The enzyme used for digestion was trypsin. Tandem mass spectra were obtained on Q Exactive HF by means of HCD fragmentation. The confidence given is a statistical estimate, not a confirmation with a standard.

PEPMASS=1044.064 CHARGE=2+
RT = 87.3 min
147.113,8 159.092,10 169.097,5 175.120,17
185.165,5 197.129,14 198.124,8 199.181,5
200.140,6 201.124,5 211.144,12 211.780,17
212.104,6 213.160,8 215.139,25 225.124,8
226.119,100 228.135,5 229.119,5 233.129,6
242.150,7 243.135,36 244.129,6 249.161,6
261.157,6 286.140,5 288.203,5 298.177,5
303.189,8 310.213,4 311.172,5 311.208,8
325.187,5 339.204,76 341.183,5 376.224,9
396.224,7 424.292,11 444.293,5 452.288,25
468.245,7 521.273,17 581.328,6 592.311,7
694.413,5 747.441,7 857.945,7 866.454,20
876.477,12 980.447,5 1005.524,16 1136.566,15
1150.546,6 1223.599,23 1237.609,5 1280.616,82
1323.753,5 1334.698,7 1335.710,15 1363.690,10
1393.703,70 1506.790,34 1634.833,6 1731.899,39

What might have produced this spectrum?
ELIPQILGSMEETTTGVIR - 99%

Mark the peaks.
175.120 (y1), 288.203 (y2), 444.293 (y4), 747.441 (y7), 876.477 (y8), 1005.524 (y9), 1136.566 (y10), 1223.599 (y11), 1280.616 (y12), 1393.703 (y13), 1506.790 (y14), 1634.833 (y15), 1731.899 (y16), 866.454 (y16++), 243.135 (b2), 581.328 (b5), 694.413 (b6), 857.945 (y16-NH3++), 225.124 (b2-H2O), 215.139 (a2), 185.165 (int. VI-CO), 198.124 (int. PQ-CO), 211.144 (int. IP), 213.160 (int. VI), 226.119 (int. PQ), 242.150 (int. QI), 339.204 (int. IPQ), 452.288 (int. LIPQ)

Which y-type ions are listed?
y1, y2, y4, y7, y8, y9, y10, y11, y12, y13, y14, y15 and y16.